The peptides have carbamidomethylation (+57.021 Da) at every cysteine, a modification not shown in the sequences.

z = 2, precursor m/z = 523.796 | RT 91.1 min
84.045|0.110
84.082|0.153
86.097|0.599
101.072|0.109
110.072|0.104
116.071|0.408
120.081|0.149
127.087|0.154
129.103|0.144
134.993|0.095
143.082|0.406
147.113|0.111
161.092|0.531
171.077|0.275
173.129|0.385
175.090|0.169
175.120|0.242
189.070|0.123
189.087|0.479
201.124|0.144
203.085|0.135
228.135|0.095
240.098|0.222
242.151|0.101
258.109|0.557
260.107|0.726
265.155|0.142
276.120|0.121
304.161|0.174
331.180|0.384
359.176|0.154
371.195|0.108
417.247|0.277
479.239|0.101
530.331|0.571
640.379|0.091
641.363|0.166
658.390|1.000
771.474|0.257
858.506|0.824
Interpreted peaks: 84.045 -> imm(E-H2O), 86.097 -> imm(L/I), 101.072 -> imm(Q), 161.092 -> a2, 171.077 -> b2-H2O, 173.129 -> internal SI-CO, 175.120 -> y1, 189.087 -> b2, 201.124 -> internal SI, 242.151 -> internal IQ, 258.109 -> b3-H2O, 276.120 -> b3, 304.161 -> y2, 371.195 -> b4-H2O, 417.247 -> y3, 530.331 -> y4, 640.379 -> y5-H2O, 641.363 -> y5-NH3, 658.390 -> y5, 771.474 -> y6, 858.506 -> y7
Proposed peptide: STSIQLLER 0.99
Molecular formula: C44H79N13O16
Monoisotopic mass: 1045.5768 Da
Intensity explained: 64%
Backbone bonds with an ion: 7 of 8
Protein: Bile salt export pump (Abcb11, Q9QY30)
Taxon: Mus musculus
Precursor neutral mass: 1045.577 Da
Residues the ladder does not order: S1-T2

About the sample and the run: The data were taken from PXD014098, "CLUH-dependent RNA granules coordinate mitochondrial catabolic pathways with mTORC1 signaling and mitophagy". organism=Mus musculus. Protein digestion was performed with trypsin. Instrument: Q Exactive; fragmentation: HCD.